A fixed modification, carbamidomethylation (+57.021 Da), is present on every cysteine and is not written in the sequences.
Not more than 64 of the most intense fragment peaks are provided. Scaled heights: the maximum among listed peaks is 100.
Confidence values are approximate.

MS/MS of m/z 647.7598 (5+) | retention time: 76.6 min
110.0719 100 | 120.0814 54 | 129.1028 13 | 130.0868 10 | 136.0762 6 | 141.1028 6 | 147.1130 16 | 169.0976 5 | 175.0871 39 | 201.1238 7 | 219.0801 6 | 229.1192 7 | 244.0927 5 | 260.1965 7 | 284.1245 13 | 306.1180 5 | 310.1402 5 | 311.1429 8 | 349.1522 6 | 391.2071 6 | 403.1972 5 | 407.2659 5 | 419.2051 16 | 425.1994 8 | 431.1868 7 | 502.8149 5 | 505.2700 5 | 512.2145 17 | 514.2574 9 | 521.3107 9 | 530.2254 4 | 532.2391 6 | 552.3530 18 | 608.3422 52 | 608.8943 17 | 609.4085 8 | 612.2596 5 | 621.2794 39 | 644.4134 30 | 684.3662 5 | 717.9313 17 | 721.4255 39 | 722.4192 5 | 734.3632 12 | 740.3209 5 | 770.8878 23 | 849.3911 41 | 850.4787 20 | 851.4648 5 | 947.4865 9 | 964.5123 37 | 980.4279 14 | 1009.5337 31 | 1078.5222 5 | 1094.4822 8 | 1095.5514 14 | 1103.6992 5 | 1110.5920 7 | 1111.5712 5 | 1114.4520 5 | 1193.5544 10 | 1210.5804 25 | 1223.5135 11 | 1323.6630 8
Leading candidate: KILSHNVIVVIAM(ox)LFPADFTPEVHVSVDK
Confidence: 90%
Elemental formula: C150H240N36O41S | Monoisotopic mass: 3233.7522 Da | Precursor mass error: +3.2 ppm | Share of listed intensity explained: 40% | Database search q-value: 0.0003 | Termini: one end was not made by the enzyme
Ions assigned:
ion	m/z
Imm-H	110.07
Imm-F	120.08
y1-H2O	129.10
y1-NH3	130.09
y1	147.11
internal PAD	284.12
b9^2	502.81
y9^2	505.27
y14^3	514.26
internal PADFT	532.24
b10^2	552.35
b11^2	608.89
b12^2	644.41
y6	684.37
b13^2	717.93
y14^2	770.89
y9	1009.53
b10	1103.70
y10	1110.59

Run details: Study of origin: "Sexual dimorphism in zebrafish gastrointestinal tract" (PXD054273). Sample species: Danio rerio. Experimental condition: material: gastrointestinal tract. Digest: trypsin. Fragmentation: HCD; instrument: Q Exactive HF.